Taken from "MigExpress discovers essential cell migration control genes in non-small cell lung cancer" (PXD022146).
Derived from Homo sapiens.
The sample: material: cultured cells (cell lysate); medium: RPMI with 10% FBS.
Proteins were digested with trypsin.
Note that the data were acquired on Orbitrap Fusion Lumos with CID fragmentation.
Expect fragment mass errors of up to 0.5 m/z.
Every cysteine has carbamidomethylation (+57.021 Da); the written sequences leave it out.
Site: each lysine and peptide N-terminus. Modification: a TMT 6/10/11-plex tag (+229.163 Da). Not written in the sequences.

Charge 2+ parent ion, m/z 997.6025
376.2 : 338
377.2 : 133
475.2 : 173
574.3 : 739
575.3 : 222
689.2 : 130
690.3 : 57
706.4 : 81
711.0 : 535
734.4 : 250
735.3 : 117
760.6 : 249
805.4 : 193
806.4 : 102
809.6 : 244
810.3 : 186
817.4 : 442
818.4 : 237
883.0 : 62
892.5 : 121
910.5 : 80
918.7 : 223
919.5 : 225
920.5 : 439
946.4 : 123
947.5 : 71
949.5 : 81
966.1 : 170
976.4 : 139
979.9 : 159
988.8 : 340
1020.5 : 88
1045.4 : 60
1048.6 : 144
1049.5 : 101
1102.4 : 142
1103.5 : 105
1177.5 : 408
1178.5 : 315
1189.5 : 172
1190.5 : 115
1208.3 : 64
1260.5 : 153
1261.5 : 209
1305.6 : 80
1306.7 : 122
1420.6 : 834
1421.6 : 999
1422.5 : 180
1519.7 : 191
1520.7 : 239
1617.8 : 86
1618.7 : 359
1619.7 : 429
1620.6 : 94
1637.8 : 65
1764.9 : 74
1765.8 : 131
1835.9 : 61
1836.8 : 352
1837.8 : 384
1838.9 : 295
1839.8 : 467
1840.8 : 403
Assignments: y1 at 376.2; y2 at 475.2; y3 at 574.3; y3 isotope at 575.3; y4 at 689.2; y4 isotope at 690.3; a2 at 706.4; b10^2+ at 711.0; b2 at 734.4; b2 isotope at 735.3; b3 at 805.4; b3 isotope at 806.4; y12^2+ at 809.6; y6 at 817.4; y6 isotope at 818.4; b4 at 892.5; y7 at 946.4; y7 isotope at 947.5; b5 at 949.5; precursor-H2O^2+ at 988.8; a6 at 1020.5; y8 at 1045.4; b6 at 1048.6; b6 isotope at 1049.5; y9 at 1102.4; y9 isotope at 1103.5; b7 at 1177.5; b7 isotope at 1178.5; y10 at 1189.5; y10 isotope at 1190.5; y11 at 1260.5; b9 at 1305.6; b10 at 1420.6; b11 at 1519.7; y12 at 1617.8; b12 at 1618.7; b12 isotope at 1619.7
Matches:
1) FKASGVEGADVVK (confident)
Modifications: only the fixed ones | Monoisotopic mass: 1993.1817 Da | Precursor error: +4.4 ppm | Explained intensity: 57% | Backbone bonds with an ion: 11 of 12 | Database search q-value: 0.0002 | Protein: Hexokinase-1 (HK1, P19367) | Protein positions: 175-187 | Protein's organism: Homo sapiens | Precursor neutral mass: 1993.190 Da